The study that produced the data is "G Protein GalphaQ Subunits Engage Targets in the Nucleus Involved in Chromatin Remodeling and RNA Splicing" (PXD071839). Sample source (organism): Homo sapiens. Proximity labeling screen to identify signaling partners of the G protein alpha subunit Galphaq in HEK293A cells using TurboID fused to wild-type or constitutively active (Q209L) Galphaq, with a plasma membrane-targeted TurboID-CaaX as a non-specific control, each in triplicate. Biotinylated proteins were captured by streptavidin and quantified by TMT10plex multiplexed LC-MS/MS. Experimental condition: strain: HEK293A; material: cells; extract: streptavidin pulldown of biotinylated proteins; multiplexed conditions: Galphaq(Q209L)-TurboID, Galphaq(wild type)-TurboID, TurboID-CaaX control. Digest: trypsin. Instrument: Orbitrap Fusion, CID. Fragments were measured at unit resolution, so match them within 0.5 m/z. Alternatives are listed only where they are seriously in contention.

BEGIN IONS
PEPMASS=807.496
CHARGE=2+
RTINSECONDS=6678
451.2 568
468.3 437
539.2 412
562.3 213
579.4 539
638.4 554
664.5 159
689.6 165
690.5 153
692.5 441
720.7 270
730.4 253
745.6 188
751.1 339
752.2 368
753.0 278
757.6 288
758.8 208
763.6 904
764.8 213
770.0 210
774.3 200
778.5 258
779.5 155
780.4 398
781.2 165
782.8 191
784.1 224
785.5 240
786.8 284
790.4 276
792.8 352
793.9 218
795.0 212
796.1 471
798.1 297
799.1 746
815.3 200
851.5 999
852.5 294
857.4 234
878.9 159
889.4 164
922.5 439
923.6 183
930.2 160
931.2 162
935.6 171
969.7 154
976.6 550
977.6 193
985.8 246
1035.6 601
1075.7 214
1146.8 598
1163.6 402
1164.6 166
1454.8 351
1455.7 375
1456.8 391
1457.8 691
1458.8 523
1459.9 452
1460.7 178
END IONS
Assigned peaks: 451.2 y1+ | 579.4 y2+ | 692.5 y3+ | 763.6 y4+ | 976.6 y6+ | 1075.7 y7+ | 1146.8 y8+ | 468.3 b1+ | 539.2 b2+ | 638.4 b3+ | 851.5 b5+ | 922.5 b6+ | 1035.6 b7+ | 1163.6 b8+ | 562.3 y2-NH3+ | 852.5 b5+ 13C | 923.6 b6+ 13C | 977.6 y6+ 13C | 1164.6 b8+ 13C
Candidate: [+304.2071]-YAVNVALQK[+304.2071]
Assignment confidence: confident
Lower-ranked matches: nothing close
Modified residues: a TMTpro tag on the N-terminus and a TMTpro tag on K9 | Calculated mass: 1612.9798 Da | Matched intensity: 41% | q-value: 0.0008 | From protein: Fanconi anemia group I protein (FANCI, Q9NVI1) | Position in protein: 841-849 | Organism: Homo sapiens | Precursor neutral mass: 1612.977 Da | Stretches of unproven order: N4-V5